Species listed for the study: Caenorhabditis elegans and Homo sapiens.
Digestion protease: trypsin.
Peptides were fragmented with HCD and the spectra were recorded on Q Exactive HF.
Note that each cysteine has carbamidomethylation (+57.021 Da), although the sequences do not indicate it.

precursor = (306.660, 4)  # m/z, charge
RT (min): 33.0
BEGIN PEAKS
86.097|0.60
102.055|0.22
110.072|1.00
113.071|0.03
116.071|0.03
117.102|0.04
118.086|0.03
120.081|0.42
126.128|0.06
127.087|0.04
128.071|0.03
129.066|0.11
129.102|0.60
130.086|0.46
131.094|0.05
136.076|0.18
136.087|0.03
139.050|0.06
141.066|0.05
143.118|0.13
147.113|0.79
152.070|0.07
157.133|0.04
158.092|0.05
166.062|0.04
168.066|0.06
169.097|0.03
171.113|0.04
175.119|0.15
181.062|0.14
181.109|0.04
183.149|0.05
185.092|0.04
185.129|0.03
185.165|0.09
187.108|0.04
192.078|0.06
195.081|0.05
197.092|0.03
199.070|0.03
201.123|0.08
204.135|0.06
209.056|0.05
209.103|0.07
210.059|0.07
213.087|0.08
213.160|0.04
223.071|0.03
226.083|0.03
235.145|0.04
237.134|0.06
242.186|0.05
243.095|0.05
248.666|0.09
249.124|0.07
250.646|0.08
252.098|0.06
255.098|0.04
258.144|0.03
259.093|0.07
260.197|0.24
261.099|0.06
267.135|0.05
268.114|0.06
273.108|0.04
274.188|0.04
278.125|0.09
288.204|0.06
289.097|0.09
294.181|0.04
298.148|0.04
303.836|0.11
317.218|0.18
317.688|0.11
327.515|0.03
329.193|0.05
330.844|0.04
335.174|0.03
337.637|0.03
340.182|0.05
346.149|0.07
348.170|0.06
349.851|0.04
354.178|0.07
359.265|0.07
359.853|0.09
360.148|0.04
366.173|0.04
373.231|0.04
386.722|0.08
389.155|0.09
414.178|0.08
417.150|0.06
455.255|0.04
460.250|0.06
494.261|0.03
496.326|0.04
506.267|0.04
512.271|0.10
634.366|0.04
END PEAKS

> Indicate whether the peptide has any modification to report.
No.

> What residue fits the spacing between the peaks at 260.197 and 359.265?
The gap comes to 99.068. The residue that fits is valine (V), residue mass 99.068.

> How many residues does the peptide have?
The peptide is 10 residues long.

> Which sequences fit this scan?
* ENAHFEHVIK, probability 99%

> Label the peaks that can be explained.
147.113 [y1 +K], 260.197 [y2 +I], 359.265 [y3 +V], 496.326 [y4 +H], 248.666 [y4^2], 386.722 [y6^2 +FE], 455.255 [y7^2 +H], 303.836 [y7^3], 327.515 [y8^3 +A], 129.102 [y1-18], 130.086 [y1-17], 242.186 [y2-18], 226.083 [b2-18], 102.055 [a1], 181.109 [int AH-28], 185.165 [int VI-28], 209.103 [int AH], 213.160 [int VI], 237.134 [int HV], 414.178 [int HFE], 86.097 [immonium L/I], 110.072 [immonium H], 120.081 [immonium F]

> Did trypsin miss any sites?
No missed cleavages.

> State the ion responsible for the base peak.
m/z: 110.072 | Ion: immonium H | Description: the immonium ion of histidine

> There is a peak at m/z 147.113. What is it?
The annotation at m/z 147.113 is y1, which stands for the last residue (K), charge 1+.